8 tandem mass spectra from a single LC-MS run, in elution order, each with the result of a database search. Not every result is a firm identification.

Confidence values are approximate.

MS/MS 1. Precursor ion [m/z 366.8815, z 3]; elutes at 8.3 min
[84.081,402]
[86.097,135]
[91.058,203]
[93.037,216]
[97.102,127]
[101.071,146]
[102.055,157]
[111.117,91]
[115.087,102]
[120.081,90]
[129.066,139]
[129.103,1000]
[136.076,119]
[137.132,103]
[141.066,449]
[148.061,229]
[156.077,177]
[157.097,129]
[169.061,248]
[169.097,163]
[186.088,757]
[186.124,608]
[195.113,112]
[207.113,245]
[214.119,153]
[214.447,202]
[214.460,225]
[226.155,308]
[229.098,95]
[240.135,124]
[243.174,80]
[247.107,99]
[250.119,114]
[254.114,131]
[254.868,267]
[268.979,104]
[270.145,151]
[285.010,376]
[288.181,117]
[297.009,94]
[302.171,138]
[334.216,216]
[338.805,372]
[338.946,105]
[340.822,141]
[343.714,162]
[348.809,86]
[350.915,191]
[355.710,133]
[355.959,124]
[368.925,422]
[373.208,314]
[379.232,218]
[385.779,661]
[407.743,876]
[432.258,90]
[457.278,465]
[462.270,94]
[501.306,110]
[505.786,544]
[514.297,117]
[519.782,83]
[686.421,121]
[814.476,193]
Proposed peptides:
1) ANVGAGKKPKE - 0.99
Explained intensity: 33%; Bond coverage: 8 of 10
Matched peaks:
84.08	K-NH3 immonium
102.06	E immonium
148.06	y1
169.06	b2-NH3
186.09	b2
343.71	y6++
373.21	y3
379.23	y7++
407.74	y8++
457.28	y9++
501.31	y4
505.79	y10-NH3++
514.30	y10++
686.42	y6
814.48	y8

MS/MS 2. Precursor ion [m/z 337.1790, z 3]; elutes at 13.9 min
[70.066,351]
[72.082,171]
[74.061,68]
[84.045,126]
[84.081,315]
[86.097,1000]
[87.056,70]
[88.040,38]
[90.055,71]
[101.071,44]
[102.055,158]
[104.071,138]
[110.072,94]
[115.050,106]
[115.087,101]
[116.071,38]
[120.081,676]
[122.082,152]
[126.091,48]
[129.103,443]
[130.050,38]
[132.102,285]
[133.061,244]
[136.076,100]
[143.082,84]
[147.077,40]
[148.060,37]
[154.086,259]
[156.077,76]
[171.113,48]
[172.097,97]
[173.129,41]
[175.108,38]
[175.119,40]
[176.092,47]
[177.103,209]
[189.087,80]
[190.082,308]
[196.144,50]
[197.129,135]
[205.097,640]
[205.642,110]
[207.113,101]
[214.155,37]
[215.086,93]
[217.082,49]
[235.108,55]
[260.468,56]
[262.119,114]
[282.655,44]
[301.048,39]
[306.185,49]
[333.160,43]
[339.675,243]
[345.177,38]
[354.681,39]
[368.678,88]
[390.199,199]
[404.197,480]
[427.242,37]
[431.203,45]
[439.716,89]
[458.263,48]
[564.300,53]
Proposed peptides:
1) AAQRHNEAL - 0.90
Explained intensity: 32%; Bond coverage: 6 of 8
Matched peaks:
84.05	E-H2O immonium
86.10	L/I immonium
87.06	N immonium
101.07	Q immonium
102.06	E immonium
110.07	H immonium
115.09	a2
132.10	y1
143.08	b2
282.66	b5++
339.68	b6++
404.20	b7++
427.24	b4
431.20	b8-NH3++
439.72	b8++
564.30	b5

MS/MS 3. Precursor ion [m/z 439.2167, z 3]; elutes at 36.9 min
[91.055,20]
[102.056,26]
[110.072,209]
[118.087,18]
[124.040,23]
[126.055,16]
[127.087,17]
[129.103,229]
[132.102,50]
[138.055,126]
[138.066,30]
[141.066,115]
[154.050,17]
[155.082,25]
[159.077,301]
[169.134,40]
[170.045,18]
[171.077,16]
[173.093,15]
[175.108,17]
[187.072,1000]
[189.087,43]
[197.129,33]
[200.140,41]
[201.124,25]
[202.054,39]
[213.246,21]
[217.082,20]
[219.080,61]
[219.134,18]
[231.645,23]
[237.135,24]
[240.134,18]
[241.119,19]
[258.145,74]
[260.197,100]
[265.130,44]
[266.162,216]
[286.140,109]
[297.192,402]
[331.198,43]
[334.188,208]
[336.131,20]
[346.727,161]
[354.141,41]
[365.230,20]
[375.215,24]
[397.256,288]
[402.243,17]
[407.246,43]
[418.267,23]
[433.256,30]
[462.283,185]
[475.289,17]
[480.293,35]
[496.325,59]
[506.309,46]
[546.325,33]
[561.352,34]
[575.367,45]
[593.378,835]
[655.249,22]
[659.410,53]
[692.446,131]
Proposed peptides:
1) SEHWDDKAKSL - 0.90
Explained intensity: 9%; Bond coverage: 6 of 10
Matched peaks:
102.06	E immonium
110.07	H immonium
132.10	y1
189.09	a2
201.12	y2-H2O
217.08	b2
219.13	y2
331.20	y6++
336.13	b3-H2O
354.14	b3
418.27	y4
655.25	b5

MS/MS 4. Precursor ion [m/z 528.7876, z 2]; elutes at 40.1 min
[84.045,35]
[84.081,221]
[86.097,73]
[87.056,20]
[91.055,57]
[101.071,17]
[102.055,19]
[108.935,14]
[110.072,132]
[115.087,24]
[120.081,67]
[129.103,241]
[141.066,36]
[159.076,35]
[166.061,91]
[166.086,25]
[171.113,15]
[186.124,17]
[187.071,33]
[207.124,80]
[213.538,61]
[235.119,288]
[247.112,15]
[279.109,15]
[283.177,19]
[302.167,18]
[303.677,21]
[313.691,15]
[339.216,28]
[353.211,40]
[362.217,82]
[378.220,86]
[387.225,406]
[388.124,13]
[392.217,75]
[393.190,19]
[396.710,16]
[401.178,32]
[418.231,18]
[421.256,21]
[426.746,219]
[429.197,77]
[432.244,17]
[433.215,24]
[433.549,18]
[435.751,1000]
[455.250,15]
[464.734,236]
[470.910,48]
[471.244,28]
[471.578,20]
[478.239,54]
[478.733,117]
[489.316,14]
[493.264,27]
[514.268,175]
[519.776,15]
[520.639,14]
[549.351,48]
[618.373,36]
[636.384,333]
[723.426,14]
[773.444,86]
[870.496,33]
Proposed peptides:
1) ADPHSKRVF - 0.99
Explained intensity: 62%; Bond coverage: 8 of 8
Matched peaks:
84.08	K-NH3 immonium
110.07	H immonium
120.08	F immonium
159.08	a2
166.09	y1
187.07	b2
207.12	int PH-CO
235.12	int PH
378.22	y6-H2O++
387.23	y6++
396.71	b7++
421.26	y3
426.75	y7-H2O++
435.75	y7++
493.26	y8++
519.78	parent-H2O++
549.35	y4
618.37	y5-H2O
636.38	y5
773.44	y6
870.50	y7

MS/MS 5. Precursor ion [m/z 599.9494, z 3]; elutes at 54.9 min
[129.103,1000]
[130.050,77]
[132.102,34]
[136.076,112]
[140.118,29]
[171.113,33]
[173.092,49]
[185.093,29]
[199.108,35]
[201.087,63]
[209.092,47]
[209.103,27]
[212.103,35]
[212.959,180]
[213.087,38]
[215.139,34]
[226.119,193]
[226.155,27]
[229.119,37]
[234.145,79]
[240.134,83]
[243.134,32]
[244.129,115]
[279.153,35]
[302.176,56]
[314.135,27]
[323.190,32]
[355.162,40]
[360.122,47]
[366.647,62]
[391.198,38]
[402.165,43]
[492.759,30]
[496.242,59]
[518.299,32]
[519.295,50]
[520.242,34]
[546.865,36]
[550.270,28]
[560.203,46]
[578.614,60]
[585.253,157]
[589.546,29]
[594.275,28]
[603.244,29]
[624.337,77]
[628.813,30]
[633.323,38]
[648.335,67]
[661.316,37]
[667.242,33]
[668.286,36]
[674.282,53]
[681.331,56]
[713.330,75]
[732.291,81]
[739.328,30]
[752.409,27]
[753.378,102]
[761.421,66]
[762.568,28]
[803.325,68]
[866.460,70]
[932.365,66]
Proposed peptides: no reliable match

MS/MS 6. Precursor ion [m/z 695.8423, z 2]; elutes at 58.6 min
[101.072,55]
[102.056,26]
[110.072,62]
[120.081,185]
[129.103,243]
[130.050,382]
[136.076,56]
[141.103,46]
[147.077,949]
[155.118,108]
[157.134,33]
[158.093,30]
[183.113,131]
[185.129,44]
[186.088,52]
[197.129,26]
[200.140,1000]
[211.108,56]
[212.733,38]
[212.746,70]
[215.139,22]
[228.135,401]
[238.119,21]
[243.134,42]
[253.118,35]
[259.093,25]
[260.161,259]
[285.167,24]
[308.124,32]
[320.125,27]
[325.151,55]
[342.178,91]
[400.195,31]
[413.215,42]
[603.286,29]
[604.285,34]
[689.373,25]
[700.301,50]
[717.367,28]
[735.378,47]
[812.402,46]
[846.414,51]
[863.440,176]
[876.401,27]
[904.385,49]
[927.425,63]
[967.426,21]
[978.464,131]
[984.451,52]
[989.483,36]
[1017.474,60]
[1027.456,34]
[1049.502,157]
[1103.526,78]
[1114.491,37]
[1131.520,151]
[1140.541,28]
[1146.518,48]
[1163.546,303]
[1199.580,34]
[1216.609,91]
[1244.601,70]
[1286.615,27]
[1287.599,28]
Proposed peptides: no confident match

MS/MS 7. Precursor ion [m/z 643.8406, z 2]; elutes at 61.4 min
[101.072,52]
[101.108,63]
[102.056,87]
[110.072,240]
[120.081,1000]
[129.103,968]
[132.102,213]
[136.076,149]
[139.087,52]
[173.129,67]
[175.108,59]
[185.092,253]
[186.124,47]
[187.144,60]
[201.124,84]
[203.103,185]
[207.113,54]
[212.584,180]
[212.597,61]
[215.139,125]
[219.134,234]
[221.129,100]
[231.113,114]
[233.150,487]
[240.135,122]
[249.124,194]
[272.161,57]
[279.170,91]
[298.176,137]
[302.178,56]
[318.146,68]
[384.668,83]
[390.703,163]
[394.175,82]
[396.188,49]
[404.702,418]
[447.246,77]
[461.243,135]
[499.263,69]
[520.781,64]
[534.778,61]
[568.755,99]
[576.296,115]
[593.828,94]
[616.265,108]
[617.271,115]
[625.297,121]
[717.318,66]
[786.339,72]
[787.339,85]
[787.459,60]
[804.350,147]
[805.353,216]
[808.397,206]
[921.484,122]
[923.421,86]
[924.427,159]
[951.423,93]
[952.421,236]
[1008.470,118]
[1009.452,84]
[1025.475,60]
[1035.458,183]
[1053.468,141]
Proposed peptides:
1) KEIENGHIFTV - 0.60
2) other - 0.40
Matched peaks:
101.11	a1
102.06	E immonium
110.07	H immonium
120.08	F immonium
201.12	y2-H2O
219.13	y2
240.14	b2-H2O
396.19	b7-NH3++
404.70	b7++
461.24	b8++
534.78	b9++
576.30	b10-H2O++
808.40	b7
921.48	b8

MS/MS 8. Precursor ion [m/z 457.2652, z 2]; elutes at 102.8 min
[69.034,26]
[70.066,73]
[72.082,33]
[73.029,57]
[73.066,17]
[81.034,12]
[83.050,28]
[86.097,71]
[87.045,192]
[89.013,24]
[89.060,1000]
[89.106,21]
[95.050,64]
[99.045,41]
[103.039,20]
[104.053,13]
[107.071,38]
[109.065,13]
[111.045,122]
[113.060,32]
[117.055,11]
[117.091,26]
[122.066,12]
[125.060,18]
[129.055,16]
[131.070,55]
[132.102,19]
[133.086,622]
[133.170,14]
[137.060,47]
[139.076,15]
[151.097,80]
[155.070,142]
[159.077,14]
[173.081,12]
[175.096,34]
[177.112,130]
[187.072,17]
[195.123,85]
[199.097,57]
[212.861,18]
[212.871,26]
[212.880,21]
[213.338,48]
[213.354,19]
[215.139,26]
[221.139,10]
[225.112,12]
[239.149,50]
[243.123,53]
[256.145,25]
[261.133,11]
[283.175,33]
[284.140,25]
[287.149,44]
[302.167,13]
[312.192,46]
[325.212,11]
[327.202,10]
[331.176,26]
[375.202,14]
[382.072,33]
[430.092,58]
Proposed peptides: no peptide assigned

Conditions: This sample is of Homo sapiens origin. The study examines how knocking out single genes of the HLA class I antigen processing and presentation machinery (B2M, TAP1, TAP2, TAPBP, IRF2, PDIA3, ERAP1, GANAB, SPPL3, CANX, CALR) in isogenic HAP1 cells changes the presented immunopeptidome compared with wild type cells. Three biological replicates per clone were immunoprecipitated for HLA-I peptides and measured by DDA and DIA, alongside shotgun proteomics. Experimental condition: strain: HAP1; material: cultured cells; extract: HLA class I immunopeptides (W6/32 immunoprecipitation). Peptides analyzed as is, no protease digest. The fragmentation method was HCD, and the measurements were made on Q Exactive HF.